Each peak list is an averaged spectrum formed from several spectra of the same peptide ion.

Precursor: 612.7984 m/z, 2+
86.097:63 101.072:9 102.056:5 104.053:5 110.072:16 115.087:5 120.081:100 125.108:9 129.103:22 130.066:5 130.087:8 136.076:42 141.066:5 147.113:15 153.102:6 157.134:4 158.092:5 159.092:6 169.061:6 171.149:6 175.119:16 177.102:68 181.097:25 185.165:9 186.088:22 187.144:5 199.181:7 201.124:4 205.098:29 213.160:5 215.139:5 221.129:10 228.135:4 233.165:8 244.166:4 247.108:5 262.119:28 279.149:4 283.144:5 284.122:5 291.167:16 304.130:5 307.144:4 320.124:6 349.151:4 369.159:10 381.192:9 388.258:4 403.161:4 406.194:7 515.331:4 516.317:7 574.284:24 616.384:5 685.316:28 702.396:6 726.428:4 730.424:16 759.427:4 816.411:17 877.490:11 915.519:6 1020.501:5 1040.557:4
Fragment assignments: y1 at 147.113; y3 at 291.167; y4 at 406.194; y6 at 574.284; y8 at 816.411; y10 at 1020.501; b2 at 205.098; b3 at 262.119; y1-H2O at 129.103; y1-NH3 at 130.087; y7-H2O at 685.316; a2 at 177.102; int(PAD) at 284.122; immonium L/I at 86.097; immonium F at 120.081
Possible identities:
1. GFGFIT(+27.99)PADGSK, 0.99
Modified residues: formylation on T6
Molecular formula: C56H81N13O18
Theoretical neutral mass: 1223.5823 Da
Backbone bonds with an ion: 7 of 11
Protein match: Cold shock-like protein CspC (cspC, P0A9Y6)
Stretches of unproven order: G1-F2, I5-T6, P7-A8, G10-S11

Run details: The sample analysed here came from Escherichia coli. MS/MS fragmentation: HCD.